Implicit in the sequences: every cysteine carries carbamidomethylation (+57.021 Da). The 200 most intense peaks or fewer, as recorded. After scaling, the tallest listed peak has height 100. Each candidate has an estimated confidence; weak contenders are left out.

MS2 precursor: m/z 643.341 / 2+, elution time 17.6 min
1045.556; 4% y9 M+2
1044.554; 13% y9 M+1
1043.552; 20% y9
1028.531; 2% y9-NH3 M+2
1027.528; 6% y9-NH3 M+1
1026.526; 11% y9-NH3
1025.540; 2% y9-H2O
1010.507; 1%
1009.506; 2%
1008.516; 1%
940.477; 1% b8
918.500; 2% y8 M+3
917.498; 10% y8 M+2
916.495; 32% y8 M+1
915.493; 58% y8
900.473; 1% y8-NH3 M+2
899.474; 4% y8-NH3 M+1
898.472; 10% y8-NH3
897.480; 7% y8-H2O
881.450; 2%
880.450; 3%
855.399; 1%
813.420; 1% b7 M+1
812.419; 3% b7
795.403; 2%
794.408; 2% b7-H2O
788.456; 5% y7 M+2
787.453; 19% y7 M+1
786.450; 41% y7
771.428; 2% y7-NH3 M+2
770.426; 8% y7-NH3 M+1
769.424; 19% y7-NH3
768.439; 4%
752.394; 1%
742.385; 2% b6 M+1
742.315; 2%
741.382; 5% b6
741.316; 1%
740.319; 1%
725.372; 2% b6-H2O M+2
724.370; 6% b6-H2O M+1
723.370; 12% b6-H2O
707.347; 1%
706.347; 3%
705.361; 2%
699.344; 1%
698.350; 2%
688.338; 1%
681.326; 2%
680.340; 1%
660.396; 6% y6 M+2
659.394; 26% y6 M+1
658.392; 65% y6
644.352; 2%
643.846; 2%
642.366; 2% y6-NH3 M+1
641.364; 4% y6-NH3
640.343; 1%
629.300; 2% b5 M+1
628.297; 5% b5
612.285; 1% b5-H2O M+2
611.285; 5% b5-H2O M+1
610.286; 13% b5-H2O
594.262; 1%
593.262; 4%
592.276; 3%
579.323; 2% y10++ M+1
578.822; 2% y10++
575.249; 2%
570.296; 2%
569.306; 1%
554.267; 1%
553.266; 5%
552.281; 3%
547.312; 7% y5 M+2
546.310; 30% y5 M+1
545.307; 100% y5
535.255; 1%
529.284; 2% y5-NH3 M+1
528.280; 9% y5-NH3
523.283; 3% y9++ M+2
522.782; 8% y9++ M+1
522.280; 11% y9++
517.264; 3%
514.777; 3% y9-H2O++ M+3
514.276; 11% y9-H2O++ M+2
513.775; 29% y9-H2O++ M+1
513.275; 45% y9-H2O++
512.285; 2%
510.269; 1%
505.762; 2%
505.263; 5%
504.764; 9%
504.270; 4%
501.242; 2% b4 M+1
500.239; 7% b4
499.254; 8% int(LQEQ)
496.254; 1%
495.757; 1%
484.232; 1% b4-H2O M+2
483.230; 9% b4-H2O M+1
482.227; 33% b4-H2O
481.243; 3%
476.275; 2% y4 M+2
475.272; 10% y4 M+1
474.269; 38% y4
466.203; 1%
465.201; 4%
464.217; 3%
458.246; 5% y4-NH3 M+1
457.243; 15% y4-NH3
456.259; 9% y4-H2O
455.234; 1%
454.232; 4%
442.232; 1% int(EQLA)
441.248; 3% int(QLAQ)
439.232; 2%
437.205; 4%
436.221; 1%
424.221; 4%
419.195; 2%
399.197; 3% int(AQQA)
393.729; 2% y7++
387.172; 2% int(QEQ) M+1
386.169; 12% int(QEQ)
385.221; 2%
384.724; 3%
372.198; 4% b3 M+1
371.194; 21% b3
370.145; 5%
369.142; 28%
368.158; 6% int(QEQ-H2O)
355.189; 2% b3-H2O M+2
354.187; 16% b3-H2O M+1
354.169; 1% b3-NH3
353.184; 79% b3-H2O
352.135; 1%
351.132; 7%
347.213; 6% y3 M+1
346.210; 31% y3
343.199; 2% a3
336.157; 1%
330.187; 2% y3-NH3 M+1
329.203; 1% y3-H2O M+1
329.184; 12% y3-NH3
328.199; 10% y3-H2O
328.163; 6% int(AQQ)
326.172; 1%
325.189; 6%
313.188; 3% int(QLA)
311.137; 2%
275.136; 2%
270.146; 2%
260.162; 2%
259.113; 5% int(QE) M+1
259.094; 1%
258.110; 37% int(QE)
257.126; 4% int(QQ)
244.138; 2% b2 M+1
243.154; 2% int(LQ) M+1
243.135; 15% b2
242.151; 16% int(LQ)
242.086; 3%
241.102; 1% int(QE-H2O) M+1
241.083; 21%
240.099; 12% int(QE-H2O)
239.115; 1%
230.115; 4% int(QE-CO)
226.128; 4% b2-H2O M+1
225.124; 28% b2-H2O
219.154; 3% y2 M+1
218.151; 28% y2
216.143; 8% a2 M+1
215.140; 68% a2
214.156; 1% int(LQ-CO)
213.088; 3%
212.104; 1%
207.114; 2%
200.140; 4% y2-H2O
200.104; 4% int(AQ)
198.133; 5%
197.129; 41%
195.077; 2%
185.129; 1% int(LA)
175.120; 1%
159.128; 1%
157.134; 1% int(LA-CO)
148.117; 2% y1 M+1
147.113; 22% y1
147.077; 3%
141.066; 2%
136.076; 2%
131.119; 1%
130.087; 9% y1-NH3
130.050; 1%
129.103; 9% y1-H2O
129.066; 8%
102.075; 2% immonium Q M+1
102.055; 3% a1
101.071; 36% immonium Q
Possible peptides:
* ELQEQLAQQAK 0.99
Mods: none
Explained intensity: 83%
Order not shown by the fragments: none

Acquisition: Recorded for this sample: organism: mouse cecal microbiota; treatment: 100% U-13C glucose labelling; medium: deoxygenated M9 medium with 0.3 g/L sodium thioglycolate; setting: anaerobic incubation. The protease used was trypsin. Setup: Orbitrap Fusion Lumos, HCD.